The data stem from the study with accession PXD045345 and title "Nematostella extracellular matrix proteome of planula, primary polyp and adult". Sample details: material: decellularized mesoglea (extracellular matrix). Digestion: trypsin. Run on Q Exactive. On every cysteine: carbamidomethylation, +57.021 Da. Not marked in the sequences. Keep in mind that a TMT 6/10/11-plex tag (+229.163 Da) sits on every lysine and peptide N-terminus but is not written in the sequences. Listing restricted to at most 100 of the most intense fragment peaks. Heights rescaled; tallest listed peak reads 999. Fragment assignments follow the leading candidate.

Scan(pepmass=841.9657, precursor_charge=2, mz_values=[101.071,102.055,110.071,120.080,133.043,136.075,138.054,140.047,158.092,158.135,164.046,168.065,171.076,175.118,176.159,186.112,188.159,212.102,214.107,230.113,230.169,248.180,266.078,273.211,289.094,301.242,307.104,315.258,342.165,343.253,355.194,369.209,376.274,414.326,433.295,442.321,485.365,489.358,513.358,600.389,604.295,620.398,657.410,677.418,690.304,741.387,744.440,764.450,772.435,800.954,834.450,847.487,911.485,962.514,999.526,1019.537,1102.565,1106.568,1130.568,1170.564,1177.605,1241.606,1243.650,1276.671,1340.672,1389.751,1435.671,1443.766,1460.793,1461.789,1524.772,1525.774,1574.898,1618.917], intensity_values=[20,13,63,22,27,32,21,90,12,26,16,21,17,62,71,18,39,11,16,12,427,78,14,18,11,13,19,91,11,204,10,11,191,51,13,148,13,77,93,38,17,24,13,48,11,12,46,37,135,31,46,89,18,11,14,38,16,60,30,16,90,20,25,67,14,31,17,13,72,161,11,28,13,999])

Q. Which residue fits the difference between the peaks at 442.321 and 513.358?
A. Delta = 71.037; match: alanine (A) (residue mass 71.037).

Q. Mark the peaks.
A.
  376.27 y1 +K
  489.36 y2 +I
  620.40 y3 +M
  677.42 y4 +G
  764.45 y5 +S
  911.49 y6 +M(+15.99)
  1170.56 y9 +SGD
  1241.61 y10 +A
  1340.67 y11 +V
  343.25 b1 +L
  442.32 b2 +V
  513.36 b3 +A
  600.39 b4 +S
  657.41 b5 +G
  772.44 b6 +D
  847.49 y6-64
  962.51 y7-64
  1019.54 y8-64
  1106.57 y9-64
  1177.61 y10-64
  1276.67 y11-64
  999.53 b9-64
  1130.57 b10-64
  1243.65 b11-64
  315.26 a1
  414.33 a2
  485.37 a3
  744.44 a6
  230.17 tag ion

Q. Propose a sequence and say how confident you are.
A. LVASGDM(+15.99)SGMIK
How sure: very strong

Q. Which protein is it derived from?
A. Angio-associated migratory cell protein (NEMVEDRAFT_v1g171651, A7SKP0), residues 136 to 147.